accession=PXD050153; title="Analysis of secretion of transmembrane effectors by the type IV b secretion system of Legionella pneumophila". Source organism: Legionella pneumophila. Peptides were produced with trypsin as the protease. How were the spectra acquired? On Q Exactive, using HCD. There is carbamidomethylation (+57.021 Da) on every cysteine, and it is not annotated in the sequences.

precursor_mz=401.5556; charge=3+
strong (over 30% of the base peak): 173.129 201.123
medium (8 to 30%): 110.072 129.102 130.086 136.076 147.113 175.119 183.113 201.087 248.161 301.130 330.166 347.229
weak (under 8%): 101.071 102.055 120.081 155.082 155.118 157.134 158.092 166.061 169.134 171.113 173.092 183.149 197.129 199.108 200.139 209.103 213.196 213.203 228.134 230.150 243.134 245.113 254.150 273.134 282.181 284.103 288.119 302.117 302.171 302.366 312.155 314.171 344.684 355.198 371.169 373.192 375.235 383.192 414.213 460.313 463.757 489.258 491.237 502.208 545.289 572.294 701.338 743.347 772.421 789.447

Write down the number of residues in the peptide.
10 residues.

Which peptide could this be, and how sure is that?
LYHSQNLVTK
Assignment confidence: 99%
Next best: n/a

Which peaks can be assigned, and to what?
101.071 imm Q; 110.072 imm H; 129.102 y1-H2O+; 130.086 y1-NH3+; 136.076 imm Y; 147.113 y1+; 230.150 y2-H2O+; 248.161 y2+; 347.229 y3+; 414.213 b3+; 460.313 y4+; 463.757 y8++; 545.289 y9++; 743.347 b6+; 772.421 y7-NH3+; 789.447 y7+